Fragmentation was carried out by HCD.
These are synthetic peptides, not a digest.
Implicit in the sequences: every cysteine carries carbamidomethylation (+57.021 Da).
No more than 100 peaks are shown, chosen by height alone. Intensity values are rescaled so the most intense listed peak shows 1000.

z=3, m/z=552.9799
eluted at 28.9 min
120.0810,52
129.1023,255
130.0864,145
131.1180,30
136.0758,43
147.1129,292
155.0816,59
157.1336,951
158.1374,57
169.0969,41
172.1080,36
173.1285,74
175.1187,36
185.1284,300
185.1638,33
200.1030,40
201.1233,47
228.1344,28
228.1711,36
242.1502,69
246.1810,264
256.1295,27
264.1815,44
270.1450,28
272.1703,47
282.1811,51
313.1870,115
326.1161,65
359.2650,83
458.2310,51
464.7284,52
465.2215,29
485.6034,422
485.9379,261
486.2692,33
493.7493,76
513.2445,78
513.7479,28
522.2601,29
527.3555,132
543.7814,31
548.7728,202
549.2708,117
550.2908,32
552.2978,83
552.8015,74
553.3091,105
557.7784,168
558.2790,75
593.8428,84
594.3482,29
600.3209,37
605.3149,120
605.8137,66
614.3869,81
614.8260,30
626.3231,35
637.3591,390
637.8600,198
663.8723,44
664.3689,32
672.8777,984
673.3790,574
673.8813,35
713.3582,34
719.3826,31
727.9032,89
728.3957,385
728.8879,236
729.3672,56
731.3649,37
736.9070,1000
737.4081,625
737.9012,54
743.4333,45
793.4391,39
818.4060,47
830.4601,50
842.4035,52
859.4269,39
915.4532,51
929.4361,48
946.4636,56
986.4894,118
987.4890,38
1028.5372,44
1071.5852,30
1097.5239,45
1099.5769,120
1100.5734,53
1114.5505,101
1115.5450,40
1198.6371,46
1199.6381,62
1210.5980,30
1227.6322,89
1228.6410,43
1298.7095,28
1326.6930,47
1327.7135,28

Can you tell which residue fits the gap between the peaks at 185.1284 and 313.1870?
The spacing of 128.0586 matches glutamine (Q), whose residue mass is 128.0586.

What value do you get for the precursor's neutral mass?
1655.918 Da; that is (m/z − 1.00728) times 3.

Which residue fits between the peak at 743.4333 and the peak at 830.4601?
The residue matching the gap of 87.0268 is serine (S), residue mass 87.0320.

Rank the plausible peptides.
1. ALQASSRLSESPALVK [0.99]

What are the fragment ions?
147.11: y1
246.18: y2
359.27: y3
527.36: y5
264.18: y5²⁺
614.39: y6
743.43: y7
830.46: y8
593.84: y11²⁺
637.36: y12²⁺
672.88: y13²⁺
736.91: y14²⁺
185.13: b2
313.19: b3
1227.63: b12
129.10: y1-H2O
130.09: y1-NH3
228.17: y2-H2O
1327.71: y13-NH3
663.87: y13-H2O²⁺
727.90: y14-H2O²⁺
728.40: y14-NH3²⁺
1210.60: b12-NH3
605.31: b12-H2O²⁺
157.13: a2
1199.64: a12
169.10: internal PA
172.11: internal QA-CO
173.13: internal LS-CO
200.10: internal QA
201.12: internal LS
242.15: internal LQ
256.13: internal SPA
282.18: internal PAL
486.27: internal RLSE
158.14: a2 isotope
594.35: y11²⁺ isotope
605.81: b12-H2O²⁺ isotope
637.86: y12²⁺ isotope
664.37: y13-H2O²⁺ isotope
673.38: y13²⁺ isotope
673.88: y13²⁺ 2nd isotope
737.41: y14²⁺ isotope
1228.64: b12 isotope